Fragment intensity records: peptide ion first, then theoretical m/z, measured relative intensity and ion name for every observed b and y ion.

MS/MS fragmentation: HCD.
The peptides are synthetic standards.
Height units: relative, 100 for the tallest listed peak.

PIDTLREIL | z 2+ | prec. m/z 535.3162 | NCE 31
132.1019,3 (y1);
211.1441,13 (b2);
326.1711,8 (b3);
348.7056,1 (b6²⁺);
413.2269,13 (b7²⁺);
427.2187,2 (b4);
469.7689,5 (b8²⁺);
530.3297,3 (y4);
643.4138,6 (y5);
696.4039,1 (b6);
744.4614,24 (y6);
825.4465,8 (b7);
859.4883,100 (y7);
938.5306,3 (b8);
972.5724,38 (y8)

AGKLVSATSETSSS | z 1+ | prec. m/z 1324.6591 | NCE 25
370.2449,12 (b4);
469.3133,37 (b5);
556.3453,20 (b6);
627.3824,52 (b7);
728.4301,60 (b8);
815.4622,30 (b9);
856.3530,28 (y9);
944.5048,100 (b10);
955.4214,21 (y10);
1045.5524,77 (b11);
1132.5845,63 (b12);
1196.6005,17 (y12);
1219.6165,71 (b13)

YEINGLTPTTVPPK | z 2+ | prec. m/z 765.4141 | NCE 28
147.1128,5 (y1);
244.1656,10 (y2);
293.1132,87 (b2);
341.2183,100 (y3);
406.1973,11 (b3);
440.2867,4 (y4);
520.2402,4 (b4);
577.2617,5 (b5);
619.3611,2 (y12²⁺);
739.4349,38 (y7);
791.3934,1 (b7);
840.4825,36 (y8);
953.5666,12 (y9);
1010.5881,27 (y10);
1124.6310,24 (y11);
1189.6100,1 (b11);
1237.7151,9 (y12)

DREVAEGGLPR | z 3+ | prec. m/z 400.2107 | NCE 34
136.5895,4 (y2²⁺);
175.1190,28 (y1);
193.1315,2 (y3²⁺);
272.1353,14 (b2);
272.1717,94 (y2);
286.1454,4 (b5²⁺);
385.2558,9 (y3);
401.1779,57 (b3);
442.2773,28 (y4);
499.2987,100 (y5);
500.2463,67 (b4);
571.2834,66 (b5);
628.3413,29 (y6);
699.3784,3 (y7);
700.3260,8 (b6);
814.3690,8 (b8)

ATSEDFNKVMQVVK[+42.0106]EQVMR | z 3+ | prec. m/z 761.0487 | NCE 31
173.0921,20 (b2);
175.1190,9 (y1);
306.1594,10 (y2);
405.2278,8 (y3);
416.7209,7 (y6²⁺);
533.2864,28 (y4);
662.3290,53 (y5);
832.4346,100 (y6);
889.4762,8 (y14²⁺);
931.5030,90 (y7);
946.9897,7 (y15²⁺);
992.4683,28 (b9);
1030.5714,39 (y8);
1055.0270,43 (y17²⁺);
1123.5088,10 (b10);
1158.6300,27 (y9);
1289.6704,34 (y10);
1388.7389,9 (y11)

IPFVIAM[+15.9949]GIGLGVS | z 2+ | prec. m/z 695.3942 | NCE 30
106.0499,4 (y1);
205.1183,16 (y2);
211.1441,6 (b2);
262.1397,6 (y3);
358.2125,6 (b3);
375.2238,3 (y4);
432.2453,6 (y5);
457.2809,22 (b4);
570.3650,13 (b5);
641.4021,12 (b6);
788.4375,18 (b7);
845.4590,48 (b8);
958.5430,38 (b9);
1015.5645,100 (b10);
1128.6486,12 (b11);
1185.6700,40 (b12)

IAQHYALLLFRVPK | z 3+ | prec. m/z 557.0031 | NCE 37
147.1128,32 (y1);
185.1284,35 (b2);
244.1656,42 (y2);
450.2459,10 (b4);
499.3351,12 (y4);
613.3093,29 (b5);
646.4035,100 (y5);
663.8877,8 (b11²⁺);
678.9112,11 (y11²⁺);
684.3464,55 (b6);
759.4875,90 (y6);
797.4304,58 (b7);
985.6557,19 (y8);
1056.6929,27 (y9);
1219.7561,25 (y10)

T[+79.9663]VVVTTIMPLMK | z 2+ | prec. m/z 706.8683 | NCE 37
147.1128,17 (y1);
278.1533,26 (y2);
281.0897,11 (b2);
380.1581,10 (b3);
391.2374,5 (y3);
488.2901,100 (y4);
619.3306,33 (y5);
732.4147,11 (y6);
833.4623,16 (y7);
934.5100,42 (y8);
1033.5785,34 (y9);
1132.6469,8 (y10)

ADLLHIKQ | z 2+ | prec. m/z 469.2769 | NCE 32
147.0764,89 (y1);
187.0713,47 (b2);
263.1608,24 (y4²⁺);
275.1714,81 (y2);
300.1554,49 (b3);
319.7029,15 (y5²⁺);
376.2449,25 (y6²⁺);
388.2554,36 (y3);
413.2395,6 (b4);
433.7584,22 (y7²⁺);
525.3143,100 (y4);
550.2984,59 (b5);
638.3984,49 (y5);
663.3824,24 (b6);
751.4825,22 (y6);
791.4774,7 (b7);
866.5094,14 (y7)

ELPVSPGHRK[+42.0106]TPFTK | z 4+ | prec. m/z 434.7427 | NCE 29
147.1128,11 (y1);
243.1339,9 (b2);
246.6445,3 (y4²⁺);
248.1605,11 (y2);
352.8698,2 (y8³⁺);
395.2289,3 (y3);
404.2279,20 (y10³⁺);
433.2386,18 (y11³⁺);
460.2716,3 (y7²⁺);
466.2614,3 (y12³⁺);
492.2816,14 (y4);
498.6123,38 (y13³⁺);
526.2871,3 (b5);
528.8011,8 (y8²⁺);
557.3118,9 (y9²⁺);
605.8382,55 (y10²⁺);
649.3542,100 (y11²⁺);
698.8884,32 (y12²⁺)